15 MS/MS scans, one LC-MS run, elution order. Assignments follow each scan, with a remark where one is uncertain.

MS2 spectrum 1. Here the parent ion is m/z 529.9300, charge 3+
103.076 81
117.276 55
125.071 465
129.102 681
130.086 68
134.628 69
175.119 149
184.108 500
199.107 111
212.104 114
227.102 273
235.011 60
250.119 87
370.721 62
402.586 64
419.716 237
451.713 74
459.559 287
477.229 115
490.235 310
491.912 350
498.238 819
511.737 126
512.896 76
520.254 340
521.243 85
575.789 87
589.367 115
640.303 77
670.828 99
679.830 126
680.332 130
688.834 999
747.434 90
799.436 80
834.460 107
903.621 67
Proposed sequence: NPPENSDSGTGKKEK - 0.85; else something else - 0.15
Molecular formula: C64H106N20O27 | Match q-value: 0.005
Ion assignments: y13++ 688.834, y1-H2O 129.102, a2 184.108, y14+++ 491.912, y13+++ 459.559, y13-NH3++ 680.332, y13-H2O++ 679.830, y5 589.367, b2 212.104, y8 834.460, y7 747.434, y11++ 575.789, y12++ 640.303, y1-NH3 130.086

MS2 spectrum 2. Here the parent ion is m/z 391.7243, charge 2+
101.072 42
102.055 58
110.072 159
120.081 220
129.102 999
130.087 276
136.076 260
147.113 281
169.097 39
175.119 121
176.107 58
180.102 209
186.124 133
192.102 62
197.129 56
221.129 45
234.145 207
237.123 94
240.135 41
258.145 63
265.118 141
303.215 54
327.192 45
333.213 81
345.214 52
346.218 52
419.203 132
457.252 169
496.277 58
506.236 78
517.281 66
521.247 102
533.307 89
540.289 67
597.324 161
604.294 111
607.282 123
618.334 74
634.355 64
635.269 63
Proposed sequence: GKTYVSK - 0.98
Molecular formula: C35H59N9O11 | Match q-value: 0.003
Ion assignments: y1-H2O 129.102, y1 147.113, y1-NH3 130.087, immonium Y 136.076, y2 234.145, y5 597.324, b2 186.124, y3 333.213, y4 496.277, b2-NH3 169.097

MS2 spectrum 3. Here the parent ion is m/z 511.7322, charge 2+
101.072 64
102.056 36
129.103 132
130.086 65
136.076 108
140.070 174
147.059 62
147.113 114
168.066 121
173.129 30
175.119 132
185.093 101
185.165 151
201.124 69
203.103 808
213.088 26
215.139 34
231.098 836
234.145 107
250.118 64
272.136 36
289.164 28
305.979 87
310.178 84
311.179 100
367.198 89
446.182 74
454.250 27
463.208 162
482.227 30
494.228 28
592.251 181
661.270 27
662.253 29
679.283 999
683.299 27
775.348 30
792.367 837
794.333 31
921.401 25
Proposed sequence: TEVTNSDEK - 0.40; else something else - 0.60
Ion assignments: y7 792.367, b2 231.098, a2 203.103, y5 592.251, y1-H2O 129.103, y1 147.113, y1-NH3 130.086, immonium E 102.056, y7-NH3 775.348, b2-H2O 213.088, y8 921.401

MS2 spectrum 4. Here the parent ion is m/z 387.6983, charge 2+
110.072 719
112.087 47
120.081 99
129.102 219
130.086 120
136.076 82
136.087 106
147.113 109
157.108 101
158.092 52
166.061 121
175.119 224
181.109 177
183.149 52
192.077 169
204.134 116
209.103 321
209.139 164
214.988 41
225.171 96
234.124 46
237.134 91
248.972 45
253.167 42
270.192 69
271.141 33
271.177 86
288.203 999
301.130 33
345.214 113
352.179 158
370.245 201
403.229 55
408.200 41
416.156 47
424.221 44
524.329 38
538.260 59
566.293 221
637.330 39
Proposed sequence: AC(cam)SPALR - 0.60; else something else - 0.40
Ion assignments: y2 288.203, y1 175.119, y6++ 352.179, y1-H2O 157.108, y2-NH3 271.177, y2-H2O 270.192, y1-NH3 158.092, immonium R-NH3 112.087, b4 416.156

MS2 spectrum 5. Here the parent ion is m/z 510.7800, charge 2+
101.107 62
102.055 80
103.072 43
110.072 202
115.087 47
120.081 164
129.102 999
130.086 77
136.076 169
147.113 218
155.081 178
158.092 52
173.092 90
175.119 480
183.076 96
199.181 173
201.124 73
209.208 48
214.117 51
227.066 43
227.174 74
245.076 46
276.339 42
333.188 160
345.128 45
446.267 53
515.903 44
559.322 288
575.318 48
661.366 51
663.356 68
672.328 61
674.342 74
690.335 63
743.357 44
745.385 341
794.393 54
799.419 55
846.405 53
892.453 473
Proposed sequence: KFADGEVVR - 0.95
Molecular formula: C45H73N13O14 | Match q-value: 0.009
Ion assignments: y1 175.119, y8 892.453, y7 745.385, y5 559.322, immonium F 120.081, immonium E 102.055, y6 674.342, a1 101.107, y1-NH3 158.092

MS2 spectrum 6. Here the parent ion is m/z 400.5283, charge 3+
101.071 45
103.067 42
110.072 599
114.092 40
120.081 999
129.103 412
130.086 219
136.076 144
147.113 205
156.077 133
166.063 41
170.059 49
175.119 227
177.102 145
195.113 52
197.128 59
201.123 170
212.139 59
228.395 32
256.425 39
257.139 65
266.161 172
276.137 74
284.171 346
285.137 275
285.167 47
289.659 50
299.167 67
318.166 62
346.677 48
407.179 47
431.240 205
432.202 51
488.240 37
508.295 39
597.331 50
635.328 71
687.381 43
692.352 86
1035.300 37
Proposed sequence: KM(ox)MTGGFFHK - 0.90; else KMM(ox)TGGFFHK - 0.10
Molecular formula: C54H82N14O13S2 | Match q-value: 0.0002
Ion assignments for the first candidate: immonium F 120.081, immonium H 110.072, y1-H2O 129.103, y2 284.171, y1-NH3 130.086, y1 147.113, y3 431.240, y2-H2O 266.161, y6 692.352, b2 276.137, y5 635.328, y5++ 318.166, b2-CH4SO 212.139, internal FFH 432.202, y4++ 289.659, y6++ 346.677, b3 407.179

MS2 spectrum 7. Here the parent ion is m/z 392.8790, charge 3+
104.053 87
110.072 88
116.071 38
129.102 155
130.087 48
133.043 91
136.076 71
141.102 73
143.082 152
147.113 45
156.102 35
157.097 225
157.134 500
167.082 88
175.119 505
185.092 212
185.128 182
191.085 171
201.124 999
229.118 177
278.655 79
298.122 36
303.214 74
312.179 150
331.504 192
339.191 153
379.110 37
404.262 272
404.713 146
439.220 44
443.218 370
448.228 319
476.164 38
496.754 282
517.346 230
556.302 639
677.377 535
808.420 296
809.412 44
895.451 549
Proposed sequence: unassigned

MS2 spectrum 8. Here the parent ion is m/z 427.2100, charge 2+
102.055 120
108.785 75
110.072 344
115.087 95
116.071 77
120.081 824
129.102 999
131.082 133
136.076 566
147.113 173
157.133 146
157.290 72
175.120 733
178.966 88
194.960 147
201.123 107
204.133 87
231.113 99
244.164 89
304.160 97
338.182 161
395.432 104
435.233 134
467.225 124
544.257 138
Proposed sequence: none found

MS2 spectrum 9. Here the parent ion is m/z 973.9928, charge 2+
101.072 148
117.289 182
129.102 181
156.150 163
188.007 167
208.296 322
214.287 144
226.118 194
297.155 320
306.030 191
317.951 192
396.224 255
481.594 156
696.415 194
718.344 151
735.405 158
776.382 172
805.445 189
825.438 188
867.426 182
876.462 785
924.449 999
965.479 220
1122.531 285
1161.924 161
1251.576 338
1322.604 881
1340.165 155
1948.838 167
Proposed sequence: VPQATKAEMDAAIASC(cam)KR - 0.90
Molecular formula: C80H139N25O27S2 | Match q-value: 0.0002
Ion assignments: y17++ 924.449, y12 1322.604, y8 876.462, y11 1251.576, internal PQA 297.155, y10 1122.531, b4 396.224, precursor-NH3++ 965.479, internal PQ 226.118, b7 696.415, y7 805.445, b8 825.438, y16-NH3++ 867.426, y14++ 776.382, immonium Q 101.072

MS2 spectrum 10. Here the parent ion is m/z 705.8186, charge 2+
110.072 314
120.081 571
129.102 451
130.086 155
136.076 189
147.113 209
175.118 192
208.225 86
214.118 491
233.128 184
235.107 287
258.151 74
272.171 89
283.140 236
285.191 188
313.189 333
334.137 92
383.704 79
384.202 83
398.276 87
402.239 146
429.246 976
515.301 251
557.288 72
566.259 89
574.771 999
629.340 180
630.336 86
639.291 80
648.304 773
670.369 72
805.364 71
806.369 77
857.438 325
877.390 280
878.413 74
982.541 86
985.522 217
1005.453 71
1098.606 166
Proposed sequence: DFPYEEDSRPR - 0.99
Molecular formula: C61H87N17O22 | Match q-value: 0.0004
Ion assignments: y9++ 574.771, y10++ 648.304, immonium F 120.081, a2 235.107, y4 515.301, y1 175.118, immonium Y 136.076, y2 272.171, y9-NH3++ 566.259, y5 630.336, y10-H2O++ 639.291

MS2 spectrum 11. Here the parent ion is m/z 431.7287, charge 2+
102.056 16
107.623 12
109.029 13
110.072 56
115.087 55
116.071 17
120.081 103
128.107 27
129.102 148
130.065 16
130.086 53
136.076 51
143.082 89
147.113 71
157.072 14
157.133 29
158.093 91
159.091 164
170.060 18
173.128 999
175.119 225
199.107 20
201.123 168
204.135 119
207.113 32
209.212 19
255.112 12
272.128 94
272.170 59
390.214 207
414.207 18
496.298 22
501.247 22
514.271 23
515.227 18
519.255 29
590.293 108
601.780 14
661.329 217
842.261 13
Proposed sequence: unknown

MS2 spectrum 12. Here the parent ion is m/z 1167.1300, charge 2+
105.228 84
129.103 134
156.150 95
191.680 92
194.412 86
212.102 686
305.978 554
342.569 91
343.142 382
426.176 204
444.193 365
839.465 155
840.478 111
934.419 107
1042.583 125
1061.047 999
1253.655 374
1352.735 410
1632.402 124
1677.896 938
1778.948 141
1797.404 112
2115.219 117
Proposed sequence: LVPNMTPEVVGEQVTSYLTKK - 0.90
Molecular formula: C104H173N25O33S | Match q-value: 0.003
Ion assignments: y19++ 1061.047, y15 1677.896, internal PN 212.102, y12 1352.735, internal PNM 343.142, y11 1253.655, internal PNMT 444.193, y16 1778.948, y1-H2O 129.103, y7 840.478

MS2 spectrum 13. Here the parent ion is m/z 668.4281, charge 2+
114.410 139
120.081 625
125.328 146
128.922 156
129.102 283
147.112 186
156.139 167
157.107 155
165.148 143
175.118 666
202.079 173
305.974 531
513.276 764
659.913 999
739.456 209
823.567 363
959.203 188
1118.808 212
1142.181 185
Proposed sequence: RIQDLIPVLLR - 0.75; else something else - 0.25
Ion assignments: precursor-NH3++ 659.913, b4 513.276, y1 175.118, y7 823.567, b6 739.456, y1-H2O 157.107

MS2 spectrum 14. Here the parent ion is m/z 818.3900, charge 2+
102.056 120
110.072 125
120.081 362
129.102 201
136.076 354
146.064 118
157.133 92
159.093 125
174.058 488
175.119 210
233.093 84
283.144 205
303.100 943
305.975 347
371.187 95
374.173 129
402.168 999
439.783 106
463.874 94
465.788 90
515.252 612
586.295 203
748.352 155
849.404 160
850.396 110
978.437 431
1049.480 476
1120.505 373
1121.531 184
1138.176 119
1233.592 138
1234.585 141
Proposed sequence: unidentified

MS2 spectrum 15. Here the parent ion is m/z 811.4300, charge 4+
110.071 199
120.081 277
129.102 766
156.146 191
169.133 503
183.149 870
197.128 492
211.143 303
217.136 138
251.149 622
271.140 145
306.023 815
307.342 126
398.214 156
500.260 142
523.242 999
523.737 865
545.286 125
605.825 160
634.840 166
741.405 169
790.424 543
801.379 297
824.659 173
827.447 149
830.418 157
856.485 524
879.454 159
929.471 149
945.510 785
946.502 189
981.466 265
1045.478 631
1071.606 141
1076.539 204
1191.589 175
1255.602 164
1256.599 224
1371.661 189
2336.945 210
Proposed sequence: unknown

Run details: The sample comes from Homo sapiens. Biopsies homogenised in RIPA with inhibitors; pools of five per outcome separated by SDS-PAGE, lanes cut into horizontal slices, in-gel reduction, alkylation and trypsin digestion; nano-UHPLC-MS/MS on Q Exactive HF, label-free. Sample conditions: run type: fraction series; material: kidney cortex biopsy, pooled; fraction: gel slice 13. For digestion, trypsin was used. Acquisition was done on Q Exactive HF.